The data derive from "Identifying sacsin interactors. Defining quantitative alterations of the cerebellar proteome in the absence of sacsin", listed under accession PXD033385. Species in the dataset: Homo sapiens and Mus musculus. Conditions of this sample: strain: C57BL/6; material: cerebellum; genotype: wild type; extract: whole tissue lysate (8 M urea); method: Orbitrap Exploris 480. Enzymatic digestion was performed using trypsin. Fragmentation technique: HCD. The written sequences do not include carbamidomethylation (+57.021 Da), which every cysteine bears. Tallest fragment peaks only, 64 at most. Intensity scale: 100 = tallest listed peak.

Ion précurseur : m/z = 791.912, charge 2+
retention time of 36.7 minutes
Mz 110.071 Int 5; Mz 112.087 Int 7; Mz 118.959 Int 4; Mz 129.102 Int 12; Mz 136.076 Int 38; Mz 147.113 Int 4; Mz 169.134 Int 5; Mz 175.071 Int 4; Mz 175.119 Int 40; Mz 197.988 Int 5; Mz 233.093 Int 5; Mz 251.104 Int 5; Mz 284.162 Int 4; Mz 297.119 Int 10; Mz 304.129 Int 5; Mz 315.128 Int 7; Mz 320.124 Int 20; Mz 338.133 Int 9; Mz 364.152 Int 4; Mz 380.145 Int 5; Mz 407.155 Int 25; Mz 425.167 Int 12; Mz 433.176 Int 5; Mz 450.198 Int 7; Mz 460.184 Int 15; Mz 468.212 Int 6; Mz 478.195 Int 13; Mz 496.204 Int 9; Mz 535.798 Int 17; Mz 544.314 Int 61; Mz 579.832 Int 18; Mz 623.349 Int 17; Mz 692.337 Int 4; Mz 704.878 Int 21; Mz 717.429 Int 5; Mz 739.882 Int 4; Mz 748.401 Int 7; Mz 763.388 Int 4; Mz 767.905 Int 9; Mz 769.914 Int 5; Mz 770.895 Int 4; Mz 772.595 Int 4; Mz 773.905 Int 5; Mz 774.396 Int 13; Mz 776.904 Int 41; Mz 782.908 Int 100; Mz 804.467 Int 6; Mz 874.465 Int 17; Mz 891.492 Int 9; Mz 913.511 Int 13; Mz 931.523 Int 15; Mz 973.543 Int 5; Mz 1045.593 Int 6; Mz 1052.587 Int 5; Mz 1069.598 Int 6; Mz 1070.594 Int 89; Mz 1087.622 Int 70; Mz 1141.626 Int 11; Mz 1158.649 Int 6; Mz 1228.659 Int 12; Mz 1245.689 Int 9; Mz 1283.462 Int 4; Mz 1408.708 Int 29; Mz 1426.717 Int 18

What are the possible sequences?
SSYSAPVSSSLSVRR
Estimated probability: 0.99

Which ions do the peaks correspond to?
- 112.087: R-NH3 immonium
- 136.076: Y immonium
- 175.071: b2
- 175.119: y1
- 233.093: int SY-H2O
- 251.104: int SY
- 284.162: int PVS
- 320.124: b3-H2O
- 338.133: b3
- 407.155: b4-H2O
- 425.167: b4
- 468.212: a5
- 478.195: b5-H2O
- 496.204: b5
- 535.798: y10-NH3++
- 544.314: y10++
- 579.832: y11++
- 623.349: y12++
- 704.878: y13++
- 717.429: y6
- 739.882: y14-NH3++
- 748.401: y14++
- 782.908: p-H2O++
- 804.467: y7
- 874.465: y8-NH3
- 891.492: y8
- 973.543: y9-NH3
- 1069.598: y10-H2O
- 1070.594: y10-NH3
- 1087.622: y10
- 1141.626: y11-NH3
- 1158.649: y11
- 1228.659: y12-NH3
- 1245.689: y12
- 1408.708: b14

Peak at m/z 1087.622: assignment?
The identity of the m/z 1087.622 peak is y10: the last 10 residues (PVSSSLSVRR), charge 1+.

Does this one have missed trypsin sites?
1 found, after R14.

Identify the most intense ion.
It is p-H2O++ at m/z 782.908: the whole peptide after loss of water.